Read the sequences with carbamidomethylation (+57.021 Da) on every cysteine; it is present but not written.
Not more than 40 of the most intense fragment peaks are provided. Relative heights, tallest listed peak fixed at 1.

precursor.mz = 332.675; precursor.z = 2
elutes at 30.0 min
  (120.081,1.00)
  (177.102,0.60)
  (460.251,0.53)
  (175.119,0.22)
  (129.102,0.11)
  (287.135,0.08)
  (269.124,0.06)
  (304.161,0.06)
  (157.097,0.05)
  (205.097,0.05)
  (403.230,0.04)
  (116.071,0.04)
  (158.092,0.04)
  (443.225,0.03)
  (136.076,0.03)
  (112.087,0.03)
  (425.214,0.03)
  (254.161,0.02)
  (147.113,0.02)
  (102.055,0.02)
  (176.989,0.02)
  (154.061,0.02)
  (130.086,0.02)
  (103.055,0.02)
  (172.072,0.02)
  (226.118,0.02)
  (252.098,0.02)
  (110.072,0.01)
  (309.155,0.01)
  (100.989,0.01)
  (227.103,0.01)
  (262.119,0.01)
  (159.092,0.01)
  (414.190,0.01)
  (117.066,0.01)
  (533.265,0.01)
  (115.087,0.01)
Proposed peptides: {"FGGGQAK": "moderate"}
Observed mass: 663.335 Da
Assignments:
- 147.113: y1+
- 403.230: y4+
- 460.251: y5+
- 205.097: b2+
- 262.119: b3+
- 129.102: y1-H2O+
- 130.086: y1-NH3+
- 443.225: y5-NH3+
- 177.102: a2+
- 172.072: int GGG
- 120.081: imm. F

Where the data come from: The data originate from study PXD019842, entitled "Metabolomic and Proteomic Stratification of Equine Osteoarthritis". Sample: Equus caballus. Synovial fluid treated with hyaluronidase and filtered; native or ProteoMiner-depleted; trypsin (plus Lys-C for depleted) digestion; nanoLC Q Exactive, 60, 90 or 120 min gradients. Recorded for this sample: material: synovial fluid; extract: ProteoMiner depleted. Proteins were subjected to digestion with trypsin. Run on Q Exactive.